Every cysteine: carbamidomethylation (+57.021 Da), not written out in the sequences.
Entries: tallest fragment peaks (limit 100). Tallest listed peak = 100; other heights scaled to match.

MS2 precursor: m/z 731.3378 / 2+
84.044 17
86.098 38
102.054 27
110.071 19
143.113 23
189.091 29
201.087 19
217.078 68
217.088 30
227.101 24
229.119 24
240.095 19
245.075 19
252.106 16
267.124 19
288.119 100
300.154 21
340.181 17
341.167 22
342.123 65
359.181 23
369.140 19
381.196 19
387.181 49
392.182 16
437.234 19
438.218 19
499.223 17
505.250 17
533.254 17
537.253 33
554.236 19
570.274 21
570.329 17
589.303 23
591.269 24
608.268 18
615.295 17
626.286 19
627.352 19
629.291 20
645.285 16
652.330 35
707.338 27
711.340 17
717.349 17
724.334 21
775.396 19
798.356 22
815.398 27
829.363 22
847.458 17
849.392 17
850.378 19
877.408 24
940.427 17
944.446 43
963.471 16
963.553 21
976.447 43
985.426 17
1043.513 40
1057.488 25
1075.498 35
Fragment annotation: y(7) = 877.408, y(9) +PT = 1075.498, b(4) = 387.181, b(8) = 829.363, y(9)-H2O = 1057.488, immonium E-H2O = 84.044, immonium L/I = 86.098, immonium E = 102.054
Top candidate: TTSPPTDEQLNMK 85%
Mods: none; Formula: C60H100N16O24S; Mass error: -14.1 ppm; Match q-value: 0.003; From protein: Zinc finger protein 425 (ZNF425, Q6IV72); Location: 81-93; Neutral mass: 1460.661 Da

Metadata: Sample organism: Homo sapiens. The sample: strain: 201B7 induced pluripotent stem cell line (passage 32); material: cell lysate tryptic digest. Digestion enzyme: trypsin. Instrument | TripleTOF 5600.